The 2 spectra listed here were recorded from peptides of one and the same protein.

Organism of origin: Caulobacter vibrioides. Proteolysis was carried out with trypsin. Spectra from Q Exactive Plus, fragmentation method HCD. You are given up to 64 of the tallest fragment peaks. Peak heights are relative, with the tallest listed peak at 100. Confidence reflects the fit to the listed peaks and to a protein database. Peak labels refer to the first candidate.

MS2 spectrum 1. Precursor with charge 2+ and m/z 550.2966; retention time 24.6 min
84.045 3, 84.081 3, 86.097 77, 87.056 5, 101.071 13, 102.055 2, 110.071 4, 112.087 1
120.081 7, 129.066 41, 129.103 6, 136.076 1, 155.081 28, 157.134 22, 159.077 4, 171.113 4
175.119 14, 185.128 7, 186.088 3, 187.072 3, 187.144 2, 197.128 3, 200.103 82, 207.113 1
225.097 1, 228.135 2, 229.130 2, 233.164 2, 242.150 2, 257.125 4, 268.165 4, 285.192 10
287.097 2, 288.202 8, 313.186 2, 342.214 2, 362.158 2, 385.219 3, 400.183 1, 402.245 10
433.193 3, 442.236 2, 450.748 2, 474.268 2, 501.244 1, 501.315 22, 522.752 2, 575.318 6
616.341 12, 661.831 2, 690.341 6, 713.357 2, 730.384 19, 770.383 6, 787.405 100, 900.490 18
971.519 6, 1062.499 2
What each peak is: 175.119 is y(1) | 288.202 is y(2) | 402.245 is y(3) | 501.315 is y(4) | 616.341 is y(5) | 730.384 is y(6) | 787.405 is y(7) | 900.490 is y(8) | 450.748 is y(8)²⁺ | 971.519 is y(9) | 129.066 is b(2) | 200.103 is b(3) | 313.186 is b(4) | 385.219 is y(3)-NH3 | 713.357 is y(6)-NH3 | 770.383 is y(7)-NH3 | 442.236 is y(8)-NH3²⁺ | 101.071 is a(2) | 285.192 is a(4) | 157.134 is int AL-CO | 171.113 is int LG | 185.128 is int AL | 228.135 is int NL | 242.150 is int ALG | 287.097 is int GND | 400.183 is int LGND | 86.097 is L/I immonium | 87.056 is N immonium | 112.087 is R-NH3 immonium
Leading candidate: GAALGNDVNLR
Certainty: very high, 99%
Probably co-isolated: SHHALGANSFIEDKDTGELR (4+, m/z 550.02): 225.097 is b(2) | 362.158 is b(3) | 433.193 is b(4) | 474.268 is y(4) | 575.318 is y(5) | 690.341 is y(6) | 1062.499 is y(9)

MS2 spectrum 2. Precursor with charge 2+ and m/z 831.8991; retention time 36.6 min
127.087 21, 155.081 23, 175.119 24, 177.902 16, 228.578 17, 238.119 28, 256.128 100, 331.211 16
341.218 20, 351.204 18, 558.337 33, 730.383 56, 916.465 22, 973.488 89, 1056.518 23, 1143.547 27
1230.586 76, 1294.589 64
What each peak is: 175.119 is y(1) | 331.211 is y(3) | 558.337 is y(5) | 730.383 is y(7) | 916.465 is y(8) | 973.488 is y(9) | 1294.589 is y(12) | 155.081 is b(2) | 256.128 is b(3) | 1056.518 is y(10)-CH4SO | 1230.586 is y(12)-CH4SO | 238.119 is b(3)-H2O | 351.204 is b(4)-H2O | 127.087 is a(2)
Leading candidate: GPTLSSM(ox)GWGDQVGVR
Certainty: very high, 99%

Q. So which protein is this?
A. Fumarylacetoacetate hydrolase family protein (xylX, A0A0H3C4T2).

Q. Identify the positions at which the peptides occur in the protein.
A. GPTLSSMGWGDQVGVR (180-195), GAALGNDVNLR (219-229).

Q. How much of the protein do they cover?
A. They account for 27 of the protein's 384 residues (7%).